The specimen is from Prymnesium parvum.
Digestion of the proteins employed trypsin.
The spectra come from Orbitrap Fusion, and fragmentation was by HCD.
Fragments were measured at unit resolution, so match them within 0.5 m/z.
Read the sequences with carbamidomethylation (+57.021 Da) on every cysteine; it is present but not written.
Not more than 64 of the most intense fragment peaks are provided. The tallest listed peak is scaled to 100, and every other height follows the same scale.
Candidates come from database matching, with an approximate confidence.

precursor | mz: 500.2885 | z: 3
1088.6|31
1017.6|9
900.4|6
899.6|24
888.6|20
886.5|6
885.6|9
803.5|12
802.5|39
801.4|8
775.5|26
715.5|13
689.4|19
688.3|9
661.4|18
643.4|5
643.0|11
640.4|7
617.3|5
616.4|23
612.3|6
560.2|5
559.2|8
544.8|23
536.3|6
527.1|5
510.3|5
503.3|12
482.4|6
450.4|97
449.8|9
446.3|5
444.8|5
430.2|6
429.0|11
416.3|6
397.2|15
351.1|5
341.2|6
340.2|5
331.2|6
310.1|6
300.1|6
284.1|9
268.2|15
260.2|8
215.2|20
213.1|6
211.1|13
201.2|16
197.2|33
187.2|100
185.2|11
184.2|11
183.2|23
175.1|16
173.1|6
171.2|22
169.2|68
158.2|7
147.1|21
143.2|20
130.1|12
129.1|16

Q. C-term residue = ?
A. R, that is, arginine.

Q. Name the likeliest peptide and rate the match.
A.
1. TLPVAELNGTSLKR (prob. 99%)

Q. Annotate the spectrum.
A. 175.1 [y1 +R], 416.3 [y3 +LK], 503.3 [y4 +S], 661.4 [y6 +GT], 331.2 [y6++], 775.5 [y7 +N], 888.6 [y8 +L], 444.8 [y8++], 1017.6 [y9 +E], 1088.6 [y10 +A], 544.8 [y10++], 643.0 [y12++ +PV], 429.0 [y12+++], 215.2 [b2 +TL], 482.4 [b5 +PVA], 158.2 [y1-NH3], 197.2 [b2-H2O], 187.2 [a2], 284.1 [a3]

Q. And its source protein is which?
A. enoyl-[acyl-carrier-protein] reductase (AB1Y20_017248, A0AB34JLX0), residues 532 to 545.

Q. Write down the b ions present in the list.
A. b2 and b5.